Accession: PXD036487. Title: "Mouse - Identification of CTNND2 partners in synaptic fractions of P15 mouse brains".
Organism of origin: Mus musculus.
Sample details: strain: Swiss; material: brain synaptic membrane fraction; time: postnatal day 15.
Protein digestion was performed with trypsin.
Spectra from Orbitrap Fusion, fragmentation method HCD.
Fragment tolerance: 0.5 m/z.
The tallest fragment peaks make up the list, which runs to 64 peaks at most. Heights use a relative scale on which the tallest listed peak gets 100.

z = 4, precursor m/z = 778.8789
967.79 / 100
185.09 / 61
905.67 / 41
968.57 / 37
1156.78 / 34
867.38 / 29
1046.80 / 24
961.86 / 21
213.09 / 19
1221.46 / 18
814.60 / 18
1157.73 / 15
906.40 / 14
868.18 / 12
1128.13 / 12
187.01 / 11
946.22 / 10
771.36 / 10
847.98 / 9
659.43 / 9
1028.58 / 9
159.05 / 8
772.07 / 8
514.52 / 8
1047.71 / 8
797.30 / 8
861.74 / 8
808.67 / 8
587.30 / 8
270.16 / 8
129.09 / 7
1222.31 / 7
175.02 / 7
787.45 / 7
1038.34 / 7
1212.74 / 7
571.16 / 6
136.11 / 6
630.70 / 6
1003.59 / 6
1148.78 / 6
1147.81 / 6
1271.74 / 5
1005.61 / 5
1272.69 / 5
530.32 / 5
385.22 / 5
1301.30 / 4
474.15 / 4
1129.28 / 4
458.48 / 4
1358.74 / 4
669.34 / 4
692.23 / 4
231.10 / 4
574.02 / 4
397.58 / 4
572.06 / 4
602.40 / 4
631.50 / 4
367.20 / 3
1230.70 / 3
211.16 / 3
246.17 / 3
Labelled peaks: y1 = 175.02, y5 = 530.32, y6 = 659.43, y7 = 787.45, y8++ = 458.48, y9 = 1028.58, y11 = 1230.70, y18++ = 1046.80, y19++ = 1128.13, y20++ = 1156.78, y21++ = 1221.46, y21+++ = 814.60, y22++ = 1271.74, y23+++ = 867.38, y24+++ = 905.67, y26+++ = 967.79, b2 = 213.09, b6 = 571.16, a2 = 185.09, Imm-Y = 136.11
Sequence: VIGEDGTEGYSDLFRENAMLQKENGALR
Certainty: 99%
PTMs: none
Theoretical neutral mass: 3111.4931 Da
Mass error: -2.1 ppm
Explained intensity: 55%
Bonds covered: 15 of 27
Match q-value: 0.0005
Residues whose order the peaks leave open: V1-I2, G3-E4, S11-N17, A18-M19, N24-L27